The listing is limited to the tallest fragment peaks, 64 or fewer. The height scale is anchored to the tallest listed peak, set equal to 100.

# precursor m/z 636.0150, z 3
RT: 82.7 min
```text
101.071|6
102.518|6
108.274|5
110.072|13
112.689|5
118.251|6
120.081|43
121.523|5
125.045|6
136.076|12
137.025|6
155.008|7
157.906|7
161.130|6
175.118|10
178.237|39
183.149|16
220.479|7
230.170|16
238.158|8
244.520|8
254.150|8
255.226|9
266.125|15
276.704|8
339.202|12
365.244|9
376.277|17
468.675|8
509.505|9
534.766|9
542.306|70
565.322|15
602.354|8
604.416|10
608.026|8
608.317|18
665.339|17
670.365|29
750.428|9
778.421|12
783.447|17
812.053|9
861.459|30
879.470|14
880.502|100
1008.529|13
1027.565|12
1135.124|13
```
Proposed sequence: HQTLQGLTFPLQPAAQR (confidence 99%)
Chemical formula: C85H136N26O24
Precursor mass error: +0.6 ppm
Cleavages seen: 10 of 16
From protein: Toll-like receptor 9 (TWF2, A0ABI8A3K9)
Protein positions: 172-188
Observed mass: 1905.023 Da
Residues the ladder does not order: H1-Q2, T3-Q5, P13-Q16
Peak annotations: immonium Q 101.071 | immonium H 110.072 | immonium F 120.081 | y1 175.118 | b2 266.125 | int(PLQ) 339.202 | y5 542.306 | b5 608.317 | b6 665.339 | y6 670.365 | a7 750.428 | b7 778.421 | y7 783.447 | b8-H2O 861.459 | b8 879.470 | y8 880.502 | b9-H2O 1008.529 | y9 1027.565

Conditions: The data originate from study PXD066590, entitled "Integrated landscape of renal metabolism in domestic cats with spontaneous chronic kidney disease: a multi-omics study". Sampled organism(s): Felis catus. Experimental condition: material: kidney medulla. The peptides result from digestion with trypsin. The experiment used Orbitrap Fusion Lumos as its mass spectrometer.